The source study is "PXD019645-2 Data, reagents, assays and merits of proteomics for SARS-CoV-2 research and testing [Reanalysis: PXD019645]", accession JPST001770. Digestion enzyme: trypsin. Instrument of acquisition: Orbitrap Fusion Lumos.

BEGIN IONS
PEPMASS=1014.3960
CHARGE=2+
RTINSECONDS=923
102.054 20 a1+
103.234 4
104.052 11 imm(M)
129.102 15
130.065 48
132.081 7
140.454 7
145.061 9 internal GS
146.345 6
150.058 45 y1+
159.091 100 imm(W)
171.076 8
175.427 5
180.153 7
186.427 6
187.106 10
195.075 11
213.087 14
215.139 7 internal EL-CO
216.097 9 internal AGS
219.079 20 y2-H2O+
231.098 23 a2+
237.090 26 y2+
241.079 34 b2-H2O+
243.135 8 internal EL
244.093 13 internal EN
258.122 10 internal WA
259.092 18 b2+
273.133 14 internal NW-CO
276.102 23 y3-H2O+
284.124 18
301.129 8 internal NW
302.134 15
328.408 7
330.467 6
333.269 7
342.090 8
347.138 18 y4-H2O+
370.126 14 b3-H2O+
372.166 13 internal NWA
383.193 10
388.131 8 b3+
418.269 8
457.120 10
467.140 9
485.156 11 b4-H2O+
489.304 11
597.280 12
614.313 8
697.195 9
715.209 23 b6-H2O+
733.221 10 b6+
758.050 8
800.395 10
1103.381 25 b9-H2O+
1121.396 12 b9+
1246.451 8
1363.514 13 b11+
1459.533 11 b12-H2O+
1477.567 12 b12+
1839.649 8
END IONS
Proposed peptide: EEEDDDMKELENWAGSM (confidence 0.99)
Elemental formula: C82H122N20O36S2
Precursor error: +0.1 ppm
Matched intensity: 64%
Backbone bonds with an ion: 8 of 16
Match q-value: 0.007
Neutral mass: 2026.777 Da
Order taken from the database: M7-E9, L10-E11, W13-G15